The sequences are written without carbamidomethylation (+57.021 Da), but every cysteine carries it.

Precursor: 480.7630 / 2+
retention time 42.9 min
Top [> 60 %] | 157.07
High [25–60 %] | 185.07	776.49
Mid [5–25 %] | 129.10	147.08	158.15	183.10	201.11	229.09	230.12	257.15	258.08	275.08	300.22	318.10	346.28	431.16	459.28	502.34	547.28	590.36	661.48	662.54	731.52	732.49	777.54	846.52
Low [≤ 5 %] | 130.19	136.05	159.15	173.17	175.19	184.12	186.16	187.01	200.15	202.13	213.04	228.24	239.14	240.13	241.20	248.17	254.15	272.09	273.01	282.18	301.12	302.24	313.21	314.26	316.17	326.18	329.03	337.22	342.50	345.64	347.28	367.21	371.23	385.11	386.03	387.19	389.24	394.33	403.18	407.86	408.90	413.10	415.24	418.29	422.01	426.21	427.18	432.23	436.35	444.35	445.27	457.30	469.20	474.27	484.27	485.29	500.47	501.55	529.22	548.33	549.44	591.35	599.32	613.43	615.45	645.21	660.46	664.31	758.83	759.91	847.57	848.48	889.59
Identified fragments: 157.07 a(2), 776.49 y(7), 185.07 b(2), 300.22 b(3), 661.48 y(6), 459.28 y(4), 590.36 y(5), 346.28 y(3), 777.54 y(7) isotope, 258.08 y(2)-NH3, 275.08 y(2), 129.10 y(1)-H2O, 147.08 y(1), 502.34 b(5), 662.54 y(6) isotope, 484.27 b(5)-H2O, 591.35 y(5) isotope, 615.45 b(6), 371.23 b(4), 282.18 b(3)-H2O, 485.29 b(5)-H2O isotope
Peptide candidates:
#1 ALDAMLAQK	0.99
Matched intensity: 58%
Source protein: Adenylate kinase (adk, A9W4R9)
Location: 95-103
Taxon: Methylorubrum extorquens
Observed mass: 959.511 Da
Order not shown by the fragments: A1-L2

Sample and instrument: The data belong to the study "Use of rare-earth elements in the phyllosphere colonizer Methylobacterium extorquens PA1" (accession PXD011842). The sample under study is from Methylorubrum extorquens PA1. The protein sample was treated with trypsin for digestion. Fragmentation by HCD; spectra measured on Orbitrap Fusion. Fragment tolerance: 0.5 m/z.